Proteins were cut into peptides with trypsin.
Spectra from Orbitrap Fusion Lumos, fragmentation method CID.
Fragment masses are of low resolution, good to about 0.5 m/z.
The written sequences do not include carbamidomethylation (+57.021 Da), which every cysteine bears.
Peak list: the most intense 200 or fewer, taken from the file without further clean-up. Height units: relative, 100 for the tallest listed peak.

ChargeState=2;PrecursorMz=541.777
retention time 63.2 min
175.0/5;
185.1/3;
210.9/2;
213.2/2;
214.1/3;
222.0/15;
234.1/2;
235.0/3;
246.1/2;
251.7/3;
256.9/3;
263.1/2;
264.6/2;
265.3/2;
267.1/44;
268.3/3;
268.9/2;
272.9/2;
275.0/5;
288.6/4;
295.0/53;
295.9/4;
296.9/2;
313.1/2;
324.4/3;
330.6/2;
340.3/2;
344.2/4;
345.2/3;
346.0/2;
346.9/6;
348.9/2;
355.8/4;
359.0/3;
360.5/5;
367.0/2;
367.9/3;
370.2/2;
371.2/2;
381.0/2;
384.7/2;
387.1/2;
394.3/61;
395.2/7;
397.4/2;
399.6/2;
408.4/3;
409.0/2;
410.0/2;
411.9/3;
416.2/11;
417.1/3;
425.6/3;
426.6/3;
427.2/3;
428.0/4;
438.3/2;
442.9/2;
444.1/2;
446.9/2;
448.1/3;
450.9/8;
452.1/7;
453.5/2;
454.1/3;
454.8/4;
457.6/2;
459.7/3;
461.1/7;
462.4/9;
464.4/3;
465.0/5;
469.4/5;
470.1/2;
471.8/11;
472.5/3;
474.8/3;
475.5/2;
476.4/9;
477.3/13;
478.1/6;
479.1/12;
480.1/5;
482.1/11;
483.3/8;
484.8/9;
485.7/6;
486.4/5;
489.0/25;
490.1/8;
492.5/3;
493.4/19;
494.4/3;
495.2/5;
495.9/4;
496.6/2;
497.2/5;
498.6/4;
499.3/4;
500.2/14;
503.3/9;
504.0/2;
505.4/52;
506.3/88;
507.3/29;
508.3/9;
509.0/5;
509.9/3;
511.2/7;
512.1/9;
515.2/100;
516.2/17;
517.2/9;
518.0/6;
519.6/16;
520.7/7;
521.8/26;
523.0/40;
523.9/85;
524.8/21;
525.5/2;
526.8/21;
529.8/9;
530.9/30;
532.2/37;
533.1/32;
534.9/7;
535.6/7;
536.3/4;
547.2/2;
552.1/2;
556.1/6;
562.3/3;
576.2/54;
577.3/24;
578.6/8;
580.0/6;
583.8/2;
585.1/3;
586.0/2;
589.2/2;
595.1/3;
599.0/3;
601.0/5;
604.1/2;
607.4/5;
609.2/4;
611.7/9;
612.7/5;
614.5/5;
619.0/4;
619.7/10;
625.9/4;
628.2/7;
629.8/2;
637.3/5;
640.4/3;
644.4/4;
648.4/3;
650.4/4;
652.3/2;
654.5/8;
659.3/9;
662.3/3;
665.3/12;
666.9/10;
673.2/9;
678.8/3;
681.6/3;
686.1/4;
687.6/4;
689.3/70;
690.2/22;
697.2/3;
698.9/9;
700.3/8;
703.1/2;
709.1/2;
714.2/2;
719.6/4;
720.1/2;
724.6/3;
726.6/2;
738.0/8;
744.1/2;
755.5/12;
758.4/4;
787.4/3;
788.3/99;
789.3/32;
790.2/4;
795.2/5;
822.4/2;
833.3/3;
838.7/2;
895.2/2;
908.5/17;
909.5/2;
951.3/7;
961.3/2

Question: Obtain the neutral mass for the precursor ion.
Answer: The m/z less the proton mass (1.00728), all multiplied by 2, is 1081.539 Da.

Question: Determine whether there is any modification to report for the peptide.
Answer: No, none.

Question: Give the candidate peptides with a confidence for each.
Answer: MYVICGAIR (firm, 99%)

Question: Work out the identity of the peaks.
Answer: 788.3 = y7 | 689.3 = y6 | 394.3 = b3 | 576.2 = y5 | 295.0 = b2 | 267.1 = a2 | 789.3 = y7 iso1 | 577.3 = y5 iso1 | 690.2 = y6 iso1 | 908.5 = b8 | 416.2 = y4 | 476.4 = y8^2 | 395.2 = b3 iso1 | 175.0 = y1 | 795.2 = b7 | 417.1 = y4 iso1 | 909.5 = b8 iso1

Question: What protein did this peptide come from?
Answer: 40S ribosomal protein S21 (PMACD_LOCUS2, A0A821KNR2, Pieris macdunnoughi), residues 52 to 60.

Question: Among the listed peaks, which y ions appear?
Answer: y1, y4, y5, y6, y7 and y8.